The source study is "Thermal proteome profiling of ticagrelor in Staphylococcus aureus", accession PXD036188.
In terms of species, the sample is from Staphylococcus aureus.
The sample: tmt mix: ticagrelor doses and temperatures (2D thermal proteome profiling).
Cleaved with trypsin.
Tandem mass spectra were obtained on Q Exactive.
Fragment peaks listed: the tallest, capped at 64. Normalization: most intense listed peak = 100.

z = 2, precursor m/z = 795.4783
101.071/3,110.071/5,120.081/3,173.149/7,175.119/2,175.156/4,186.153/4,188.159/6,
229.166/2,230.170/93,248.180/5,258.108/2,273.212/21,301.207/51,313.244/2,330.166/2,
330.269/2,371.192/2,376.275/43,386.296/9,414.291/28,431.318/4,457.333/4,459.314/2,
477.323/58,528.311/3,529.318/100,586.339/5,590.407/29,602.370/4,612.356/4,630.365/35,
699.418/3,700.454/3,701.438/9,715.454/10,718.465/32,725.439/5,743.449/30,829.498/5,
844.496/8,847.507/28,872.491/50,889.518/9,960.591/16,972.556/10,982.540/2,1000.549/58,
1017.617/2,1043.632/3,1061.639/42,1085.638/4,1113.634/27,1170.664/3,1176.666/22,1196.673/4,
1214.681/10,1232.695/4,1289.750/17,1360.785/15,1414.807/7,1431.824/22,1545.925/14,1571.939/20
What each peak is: 376.275 is y1+ +K(tmt); 477.323 is y2+ +T; 590.407 is y3+ +I; 718.465 is y4+ +Q; 847.507 is y5+ +E; 960.591 is y6+ +L; 1061.639 is y7+ +T; 1176.666 is y8+ +D; 1289.750 is y9+ +L; 301.207 is b1+ +(tmt)-A; 414.291 is b2+ +L; 529.318 is b3+ +D; 630.365 is b4+ +T; 743.449 is b5+ +L; 872.491 is b6+ +E; 1000.549 is b7+ +Q; 1113.634 is b8+ +I; 1214.681 is b9+ +T; 459.314 is y2-H2O+; 700.454 is y4-H2O+; 701.438 is y4-NH3+; 829.498 is y5-H2O+; 1043.632 is y7-H2O+; 612.356 is b4-H2O+; 725.439 is b5-H2O+; 982.540 is b7-H2O+; 1196.673 is b9-H2O+; 273.212 is a1+; 386.296 is a2+; 602.370 is a4+; 715.454 is a5+; 844.496 is a6+; 972.556 is a7+; 1085.638 is a8+; 258.108 is int(EQ); 330.166 is int(LDT); 371.192 is int(LEQ); 101.071 is Q immonium; 230.170 is cleaved tag
Assignment: (tmt)-ALDTLEQITK(tmt) - firm
Modifications: a TMT 6/10/11-plex tag on the N-terminus and a TMT 6/10/11-plex tag on K10; Elemental formula: C65[13C]8H126N14[15N]2O22; Monoisotopic mass: 1588.9442 Da; Precursor error: -1.3 ppm; Intensity explained: 85%; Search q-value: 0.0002; Observed mass: 1588.942 Da